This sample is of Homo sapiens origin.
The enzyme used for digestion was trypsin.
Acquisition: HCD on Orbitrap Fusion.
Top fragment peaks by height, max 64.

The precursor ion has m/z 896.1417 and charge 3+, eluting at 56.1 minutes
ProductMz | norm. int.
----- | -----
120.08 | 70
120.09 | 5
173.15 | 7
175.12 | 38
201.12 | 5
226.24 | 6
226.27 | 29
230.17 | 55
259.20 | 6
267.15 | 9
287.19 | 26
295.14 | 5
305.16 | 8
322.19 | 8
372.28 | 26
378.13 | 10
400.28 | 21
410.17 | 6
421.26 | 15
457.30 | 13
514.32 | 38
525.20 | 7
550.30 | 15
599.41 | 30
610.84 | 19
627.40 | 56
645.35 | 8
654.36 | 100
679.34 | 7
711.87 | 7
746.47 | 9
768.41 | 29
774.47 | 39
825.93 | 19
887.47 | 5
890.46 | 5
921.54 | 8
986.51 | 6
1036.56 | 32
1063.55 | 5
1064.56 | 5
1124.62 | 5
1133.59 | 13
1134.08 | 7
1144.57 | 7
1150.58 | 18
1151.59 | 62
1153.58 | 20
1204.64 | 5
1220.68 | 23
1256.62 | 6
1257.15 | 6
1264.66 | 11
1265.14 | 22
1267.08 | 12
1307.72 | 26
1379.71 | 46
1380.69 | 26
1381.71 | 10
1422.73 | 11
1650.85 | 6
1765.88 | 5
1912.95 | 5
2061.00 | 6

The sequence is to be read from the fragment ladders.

The precursor at m/z 896.1417, charge 3+, has a neutral mass of 2685.403 Da.

y ladder from the C-terminus, baseline water + proton = 19.018:
y1 175.12: +156.10 = R
y2 322.19: +147.07 = F
y3 421.26: +99.07 = V
y4 550.30: +129.04 = E
y5 679.34: +129.04 = E
y ion 1220.68: +541.34 = an unresolved gap
y ion 1307.72: +87.04 = S
y ion 1422.73: +115.01 = D
y ion 1765.88: +343.15 = an unresolved gap
y ion 1912.95: +147.07 = F
Remainder from the last y ion to MH+: 773.46 = an unresolved gap

From a start of one proton (1.007), the b ions read from the N-terminal end:
b1 287.19: +286.18 = G with the terminal +229.16
b2 400.28: +113.09 = L/I
b3 457.30: +57.02 = G
b4 514.32: +57.02 = G
b5 627.40: +113.08 = L/I
b6 774.47: +147.07 = F
b7 921.54: +147.07 = F
b8 1036.56: +115.02 = D
b9 1151.59: +115.03 = D
b11 1379.71: +228.12 = a mass that would fit D + L/I, or E + V

b 1151.59 plus y 1422.73 differs from the neutral mass plus two protons by 113.10 = L/I

These steps get as far as [TMT6plex]-GLGGLFFDDLDS(541.34 Da)EEVFR, leaving the gaps open. Leu and Ile weigh the same, so both are written L.

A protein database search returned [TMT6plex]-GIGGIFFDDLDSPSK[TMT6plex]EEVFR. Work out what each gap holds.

The gap of 541.34 is PSK[TMT6plex], calculated 541.343.
Total: 2685.406 Da calculated, 2685.403 Da from the precursor.

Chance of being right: 99%
Peak identities: 654.36 (y9^2); 120.08 (imm(F)); 1151.59 (b9); 627.40 (b5); 230.17 (cleaved tag); 1379.71 (b11); 774.47 (b6); 175.12 (y1); 514.32 (b4); 1036.56 (b8); 599.41 (a5); 768.41 (y11^2); 372.28 (a2); 287.19 (b1); 1307.72 (y9); 1220.68 (y8); 400.28 (b2); 610.84 (y8^2); 825.93 (y12^2); 550.30 (y4); 421.26 (y3); 457.30 (b3); 1133.59 (b17^2); 1422.73 (y10); 378.13 (internal FDD); 267.15 (internal FF-CO); 746.47 (a6); 921.54 (b7); 322.19 (y2); 645.35 (y9-H2O^2); 305.16 (y2-NH3); 525.20 (internal FFDD); 679.34 (y5); 711.87 (y10^2); 410.17 (internal FFD); 259.20 (a1); 1765.88 (y13); 295.14 (internal FF); 890.46 (parent-NH3^3); 1912.95 (y14)